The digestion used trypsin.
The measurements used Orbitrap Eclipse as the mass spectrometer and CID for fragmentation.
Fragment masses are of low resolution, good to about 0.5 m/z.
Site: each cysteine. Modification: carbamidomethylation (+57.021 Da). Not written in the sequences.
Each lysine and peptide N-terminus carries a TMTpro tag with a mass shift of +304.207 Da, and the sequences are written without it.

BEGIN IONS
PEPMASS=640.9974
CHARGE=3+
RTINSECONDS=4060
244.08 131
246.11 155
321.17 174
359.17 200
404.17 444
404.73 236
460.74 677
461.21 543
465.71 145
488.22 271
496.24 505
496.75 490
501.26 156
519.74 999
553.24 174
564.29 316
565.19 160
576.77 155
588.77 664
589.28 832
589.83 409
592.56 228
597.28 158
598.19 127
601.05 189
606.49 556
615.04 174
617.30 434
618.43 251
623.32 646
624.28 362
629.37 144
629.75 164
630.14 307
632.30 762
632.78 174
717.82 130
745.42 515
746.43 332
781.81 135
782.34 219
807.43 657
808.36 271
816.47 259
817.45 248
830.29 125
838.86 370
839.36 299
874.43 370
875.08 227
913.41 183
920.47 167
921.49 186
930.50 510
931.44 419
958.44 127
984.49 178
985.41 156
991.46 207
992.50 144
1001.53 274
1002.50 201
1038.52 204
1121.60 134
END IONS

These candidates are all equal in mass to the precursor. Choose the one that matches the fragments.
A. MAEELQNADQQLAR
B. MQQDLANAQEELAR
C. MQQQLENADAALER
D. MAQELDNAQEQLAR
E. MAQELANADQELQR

B
Count the b and y ions that match: 4 for A, 15 for B, 4 for C, 5 for D and 0 for E.

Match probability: 0.99
Interpreted peaks: 246.11: y2, 359.17: y3, 465.71: y8++, 488.22: y4, 501.26: y9++, 553.24: b7++, 564.29: b2, 589.28: b8++, 617.30: y5, 745.42: y6, 781.81: b11++, 807.43: b4, 808.36: b4 isotope, 816.47: y7, 838.86: b12++, 874.43: b13++, 920.47: b5, 930.50: y8, 984.49: y9-NH3, 991.46: b6, 992.50: b6 isotope, 1001.53: y9, 1002.50: y9 isotope